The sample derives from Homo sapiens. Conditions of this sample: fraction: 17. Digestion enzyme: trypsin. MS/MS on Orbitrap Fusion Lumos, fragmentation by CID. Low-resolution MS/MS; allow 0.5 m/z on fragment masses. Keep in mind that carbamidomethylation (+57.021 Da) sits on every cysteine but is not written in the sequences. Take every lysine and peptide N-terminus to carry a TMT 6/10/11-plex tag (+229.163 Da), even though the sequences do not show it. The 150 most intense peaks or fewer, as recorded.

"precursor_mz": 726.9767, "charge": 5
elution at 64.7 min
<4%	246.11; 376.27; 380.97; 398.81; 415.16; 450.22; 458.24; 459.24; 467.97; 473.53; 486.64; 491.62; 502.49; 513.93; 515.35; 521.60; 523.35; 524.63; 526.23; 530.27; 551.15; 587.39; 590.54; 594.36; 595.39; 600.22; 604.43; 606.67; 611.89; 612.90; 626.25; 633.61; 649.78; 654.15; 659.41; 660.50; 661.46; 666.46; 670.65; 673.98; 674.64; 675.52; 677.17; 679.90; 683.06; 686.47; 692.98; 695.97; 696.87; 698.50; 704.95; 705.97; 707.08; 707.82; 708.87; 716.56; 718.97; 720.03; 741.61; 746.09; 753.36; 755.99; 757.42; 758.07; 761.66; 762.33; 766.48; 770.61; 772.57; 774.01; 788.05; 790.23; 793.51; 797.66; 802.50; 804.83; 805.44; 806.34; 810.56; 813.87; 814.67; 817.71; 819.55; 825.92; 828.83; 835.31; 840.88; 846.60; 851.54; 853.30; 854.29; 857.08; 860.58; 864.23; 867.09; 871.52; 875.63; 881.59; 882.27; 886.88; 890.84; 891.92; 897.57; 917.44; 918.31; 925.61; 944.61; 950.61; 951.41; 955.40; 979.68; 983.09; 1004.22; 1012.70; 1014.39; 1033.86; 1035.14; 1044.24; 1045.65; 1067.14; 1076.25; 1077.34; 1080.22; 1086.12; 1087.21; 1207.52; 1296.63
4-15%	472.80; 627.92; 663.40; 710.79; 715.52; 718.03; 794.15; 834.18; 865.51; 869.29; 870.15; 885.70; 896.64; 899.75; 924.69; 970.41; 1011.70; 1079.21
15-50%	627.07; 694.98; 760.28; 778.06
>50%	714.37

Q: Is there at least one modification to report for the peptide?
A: Yes, the peptide has oxidation on M22.

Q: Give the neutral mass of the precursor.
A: It comes to 3629.847 Da, via (m/z − 1.00728) × 5.

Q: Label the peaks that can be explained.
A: 376.27: y1 +K, 594.36: y3 +AM[Oxidation], 860.58: y5 +HE, 917.44: y11++, 1011.70: y13++ +GM, 1076.25: y14++ +E, 587.39: b3 +VEE, 472.80: b4++ +K, 627.07: b7++ +PPN, 834.18: b11++, 1079.21: b15++, 924.69: b18+++ +QKE, 595.39: y3 isotope

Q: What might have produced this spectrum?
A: VEEKPPNPMEGMTEEQKEHEAM[Oxidation]K
Conf.: secure

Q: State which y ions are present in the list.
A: y1, y3, y5, y11, y13 and y14.

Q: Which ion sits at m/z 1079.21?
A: m/z 1079.21 is identified as b15++, representing the first 15 residues (VEEKPPNPMEGMTEE), charge 2+.